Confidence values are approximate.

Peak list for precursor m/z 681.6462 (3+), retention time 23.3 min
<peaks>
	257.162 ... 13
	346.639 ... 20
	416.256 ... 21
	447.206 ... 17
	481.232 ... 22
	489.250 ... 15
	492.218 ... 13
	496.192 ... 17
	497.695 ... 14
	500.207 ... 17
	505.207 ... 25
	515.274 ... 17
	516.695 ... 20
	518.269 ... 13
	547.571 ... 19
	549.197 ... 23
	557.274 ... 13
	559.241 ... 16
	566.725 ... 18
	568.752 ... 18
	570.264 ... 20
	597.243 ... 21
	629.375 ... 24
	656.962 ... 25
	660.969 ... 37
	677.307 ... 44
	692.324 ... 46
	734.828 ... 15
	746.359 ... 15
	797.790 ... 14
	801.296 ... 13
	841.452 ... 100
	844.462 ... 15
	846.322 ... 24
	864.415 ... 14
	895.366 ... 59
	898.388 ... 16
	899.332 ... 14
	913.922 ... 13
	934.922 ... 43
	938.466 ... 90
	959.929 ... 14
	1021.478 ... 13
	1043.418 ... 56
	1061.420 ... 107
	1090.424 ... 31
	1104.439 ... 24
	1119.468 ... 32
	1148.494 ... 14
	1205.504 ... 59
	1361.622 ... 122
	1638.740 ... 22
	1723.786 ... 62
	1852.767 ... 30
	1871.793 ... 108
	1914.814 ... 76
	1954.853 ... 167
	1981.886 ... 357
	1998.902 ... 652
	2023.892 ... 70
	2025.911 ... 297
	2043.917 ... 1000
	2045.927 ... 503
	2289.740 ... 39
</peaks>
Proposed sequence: KGDYLDTNKNPDVNLGAR plus an iron(III) ion in place of three protons (+52.911 Da), site not determined
Confidence in the match: outside chance, 35%
Could also be: none found
Observed mass: 2041.917 Da
Annotated peaks: y4 416.26, y9-17(2+) 496.19, b9(2+) 518.27, y10(2+) 568.75, y6 629.38, b6 692.32, y10-17 1119.47, y17 1914.81

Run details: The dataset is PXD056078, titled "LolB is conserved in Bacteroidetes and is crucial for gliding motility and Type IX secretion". This sample is of Flavobacterium johnsoniae origin. The digestion used trypsin. Which instrument? timsTOF Pro.